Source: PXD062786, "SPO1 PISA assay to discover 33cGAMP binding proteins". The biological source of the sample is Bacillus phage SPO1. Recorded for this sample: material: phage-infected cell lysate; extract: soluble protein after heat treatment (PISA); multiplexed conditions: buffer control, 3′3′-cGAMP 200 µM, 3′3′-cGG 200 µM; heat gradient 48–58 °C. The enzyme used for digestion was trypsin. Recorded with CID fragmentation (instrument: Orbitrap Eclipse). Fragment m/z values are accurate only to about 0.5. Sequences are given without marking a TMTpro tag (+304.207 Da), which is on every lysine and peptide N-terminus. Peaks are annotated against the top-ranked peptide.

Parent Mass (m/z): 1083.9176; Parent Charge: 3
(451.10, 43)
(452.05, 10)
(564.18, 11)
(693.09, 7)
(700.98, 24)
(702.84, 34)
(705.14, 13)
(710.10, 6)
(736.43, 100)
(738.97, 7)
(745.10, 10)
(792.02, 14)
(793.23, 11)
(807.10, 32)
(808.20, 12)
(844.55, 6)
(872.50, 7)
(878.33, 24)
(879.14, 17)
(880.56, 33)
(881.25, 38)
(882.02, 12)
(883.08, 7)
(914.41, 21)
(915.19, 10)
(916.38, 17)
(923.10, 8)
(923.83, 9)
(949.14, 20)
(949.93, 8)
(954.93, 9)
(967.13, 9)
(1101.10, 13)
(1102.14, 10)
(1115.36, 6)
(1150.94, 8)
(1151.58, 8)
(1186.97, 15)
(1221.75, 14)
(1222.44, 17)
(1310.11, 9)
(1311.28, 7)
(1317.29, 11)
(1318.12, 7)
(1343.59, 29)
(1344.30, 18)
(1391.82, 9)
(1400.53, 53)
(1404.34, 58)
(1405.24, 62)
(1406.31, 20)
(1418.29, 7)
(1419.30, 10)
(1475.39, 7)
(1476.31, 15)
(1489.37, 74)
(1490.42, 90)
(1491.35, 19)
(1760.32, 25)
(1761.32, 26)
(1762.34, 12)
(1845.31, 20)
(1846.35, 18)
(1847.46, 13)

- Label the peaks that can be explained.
  451.10 [y1 +K] | 564.18 [y2 +I] | 693.09 [y3 +E] | 807.10 [y4 +N] | 878.33 [y5 +A] | 949.14 [y6 +A] | 1404.34 [y11] | 702.84 [y11(2+)] | 1475.39 [y12 +A] | 881.25 [y15(2+) +PTS] | 916.38 [y16(2+) +A] | 967.13 [y17(2+) +T] | 705.14 [b4] | 792.02 [b5 +S] | 1317.29 [b10] | 1489.37 [b12 +TA] | 844.55 [b14(2+) +PT] | 923.83 [b16(2+) +SA] | 1115.36 [b20(2+)] | 1150.94 [b21(2+) +A] | 1186.97 [b22(2+) +A] | 1222.44 [b23(2+) +A] | 1343.59 [b25(2+) +NE] | 914.41 [b16-18(2+)] | 1400.53 [b26(2+) or b11-18] | 452.05 [y1+i] | 808.20 [y4+i] | 879.14 [y5+i] | 1318.12 [b10+i] | 1405.24 [y11+i]

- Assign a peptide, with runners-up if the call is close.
  1) DITASPVLSETAPTSAPSEAAAANEIK (confidence 99%)